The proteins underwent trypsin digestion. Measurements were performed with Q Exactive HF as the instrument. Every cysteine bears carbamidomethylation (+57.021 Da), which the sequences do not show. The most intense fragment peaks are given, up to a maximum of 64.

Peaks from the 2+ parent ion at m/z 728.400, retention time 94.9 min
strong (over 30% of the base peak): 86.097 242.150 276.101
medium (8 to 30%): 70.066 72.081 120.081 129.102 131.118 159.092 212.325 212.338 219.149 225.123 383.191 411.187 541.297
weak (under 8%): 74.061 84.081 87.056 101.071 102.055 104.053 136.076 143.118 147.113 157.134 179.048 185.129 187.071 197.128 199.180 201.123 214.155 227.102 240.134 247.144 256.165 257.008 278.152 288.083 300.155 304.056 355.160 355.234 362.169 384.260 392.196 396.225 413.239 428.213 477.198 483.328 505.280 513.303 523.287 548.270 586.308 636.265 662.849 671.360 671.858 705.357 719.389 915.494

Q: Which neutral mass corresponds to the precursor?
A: The neutral mass is 1454.785 Da, from (m/z − 1.00728) × 2.

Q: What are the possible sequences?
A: IQEGLPLAEINMK
Conf.: 99%
Other contenders: none found

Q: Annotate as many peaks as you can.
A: 86.097 [imm(L/I)]; 242.150 [b2]; 129.102 [y1-H2O]; 70.066 [imm(P)]; 225.123 [b2-NH3]; 411.187 [b4-NH3]; 541.297 [b5]; 84.081 [imm(K-NH3)]; 428.213 [b4]; 915.494 [y8]; 513.303 [a5]; 187.071 [int. EG]; 147.113 [y1]; 662.849 [y12-H2O++]; 392.196 [y3]; 101.071 [imm(Q)]; 300.155 [int. EGL]; 671.858 [y12++]; 523.287 [b5-H2O]; 505.280 [y4]; 185.129 [int. LA]; 705.357 [y6]; 214.155 [a2]; 278.152 [y2]; 102.055 [imm(E)]; 104.053 [imm(M)]; 157.134 [int. LA-CO]; 719.389 [precursor-H2O++]; 87.056 [imm(N)]

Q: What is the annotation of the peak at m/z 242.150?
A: m/z 242.150 = b2; the first 2 residues (IQ), charge 1+.

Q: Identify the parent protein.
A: Xenobiotic reductase (CNAG_01112, J9VR03), residues 349 to 361.